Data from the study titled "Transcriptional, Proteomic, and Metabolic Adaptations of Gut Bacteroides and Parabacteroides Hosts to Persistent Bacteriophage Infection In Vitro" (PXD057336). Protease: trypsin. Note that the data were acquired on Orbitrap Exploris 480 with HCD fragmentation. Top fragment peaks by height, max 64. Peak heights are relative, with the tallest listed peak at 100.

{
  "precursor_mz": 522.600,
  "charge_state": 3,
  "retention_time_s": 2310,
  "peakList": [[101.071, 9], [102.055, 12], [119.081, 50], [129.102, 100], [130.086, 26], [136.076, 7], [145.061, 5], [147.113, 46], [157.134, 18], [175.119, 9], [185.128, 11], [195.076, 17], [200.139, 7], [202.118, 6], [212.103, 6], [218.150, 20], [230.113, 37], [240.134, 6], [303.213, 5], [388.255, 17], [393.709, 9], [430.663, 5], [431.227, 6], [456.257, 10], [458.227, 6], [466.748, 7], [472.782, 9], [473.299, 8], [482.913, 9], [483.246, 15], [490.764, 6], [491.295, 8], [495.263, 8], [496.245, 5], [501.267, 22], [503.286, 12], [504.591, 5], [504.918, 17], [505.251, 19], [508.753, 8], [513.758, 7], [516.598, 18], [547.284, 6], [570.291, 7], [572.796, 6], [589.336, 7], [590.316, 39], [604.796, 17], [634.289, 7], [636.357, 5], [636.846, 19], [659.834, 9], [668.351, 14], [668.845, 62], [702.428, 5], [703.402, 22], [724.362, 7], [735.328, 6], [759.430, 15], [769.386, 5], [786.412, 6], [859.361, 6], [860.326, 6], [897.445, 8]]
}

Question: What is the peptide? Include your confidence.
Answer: TQKDM(+15.99)DKLSN(+0.98)GLAK (confident)

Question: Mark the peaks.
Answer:
* 101.071 = imm(Q)
* 129.102 = y1-H2O
* 130.086 = y1-NH3
* 147.113 = y1
* 200.139 = y2-H2O
* 202.118 = a2
* 212.103 = b2-H2O
* 218.150 = y2
* 230.113 = b2
* 388.255 = y4
* 501.267 = parent-CH4SO(3+)
* 503.286 = y5
* 516.598 = parent-H2O(3+)
* 547.284 = y10(2+)
* 572.796 = y11-CH4SO(2+)
* 590.316 = y6
* 604.796 = y11(2+)
* 636.846 = y12-CH4SO(2+)
* 659.834 = y12-H2O(2+)
* 668.845 = y12(2+)
* 703.402 = y7
* 724.362 = y13-NH3(2+)